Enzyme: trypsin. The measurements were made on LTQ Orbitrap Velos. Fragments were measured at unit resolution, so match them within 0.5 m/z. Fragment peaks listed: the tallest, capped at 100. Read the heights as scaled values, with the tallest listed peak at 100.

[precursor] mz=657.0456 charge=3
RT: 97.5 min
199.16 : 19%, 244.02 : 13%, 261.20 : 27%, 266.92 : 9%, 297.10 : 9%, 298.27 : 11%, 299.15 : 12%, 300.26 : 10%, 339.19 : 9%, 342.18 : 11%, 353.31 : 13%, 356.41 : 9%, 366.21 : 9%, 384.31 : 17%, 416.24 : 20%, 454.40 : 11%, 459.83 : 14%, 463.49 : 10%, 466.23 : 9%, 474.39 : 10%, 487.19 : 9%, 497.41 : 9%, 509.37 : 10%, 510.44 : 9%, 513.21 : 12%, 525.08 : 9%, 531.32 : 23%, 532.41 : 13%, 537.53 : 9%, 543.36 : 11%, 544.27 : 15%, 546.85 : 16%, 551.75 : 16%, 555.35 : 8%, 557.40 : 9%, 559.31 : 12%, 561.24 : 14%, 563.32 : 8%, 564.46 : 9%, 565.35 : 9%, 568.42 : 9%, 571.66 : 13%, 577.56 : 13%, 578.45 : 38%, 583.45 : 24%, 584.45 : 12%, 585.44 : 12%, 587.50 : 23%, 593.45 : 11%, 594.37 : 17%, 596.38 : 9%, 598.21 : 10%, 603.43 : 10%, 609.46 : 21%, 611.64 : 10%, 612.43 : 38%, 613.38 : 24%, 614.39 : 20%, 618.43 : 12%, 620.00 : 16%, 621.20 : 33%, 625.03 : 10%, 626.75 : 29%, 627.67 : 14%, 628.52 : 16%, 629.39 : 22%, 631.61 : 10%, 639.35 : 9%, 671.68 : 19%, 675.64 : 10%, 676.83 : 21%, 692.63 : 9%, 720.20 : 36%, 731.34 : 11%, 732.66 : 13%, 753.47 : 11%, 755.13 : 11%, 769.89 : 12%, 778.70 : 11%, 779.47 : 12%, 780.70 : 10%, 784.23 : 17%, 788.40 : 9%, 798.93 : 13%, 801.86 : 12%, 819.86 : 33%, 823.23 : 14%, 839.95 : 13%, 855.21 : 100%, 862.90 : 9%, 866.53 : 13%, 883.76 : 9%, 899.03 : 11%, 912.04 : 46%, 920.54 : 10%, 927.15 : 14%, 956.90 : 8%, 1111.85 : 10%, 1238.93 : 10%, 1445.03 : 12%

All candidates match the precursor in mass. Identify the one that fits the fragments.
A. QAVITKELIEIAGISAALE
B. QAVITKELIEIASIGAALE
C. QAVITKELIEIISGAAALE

QAVITKELIEIISGAAALE, option C.

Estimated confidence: high, 99%
Annotated peaks: 261.20 is y2; 299.15 is b3; 474.39 is y5; 513.21 is b5 or y6-18; 531.32 is y6; 563.32 is b10^2; 618.43 is y7; 620.00 is b11^2; 720.20 is b13^2; 731.34 is y8; 779.47 is y15^2; 784.23 is b15^2; 819.86 is b16^2; 855.21 is b17^2; 866.53 is b8-17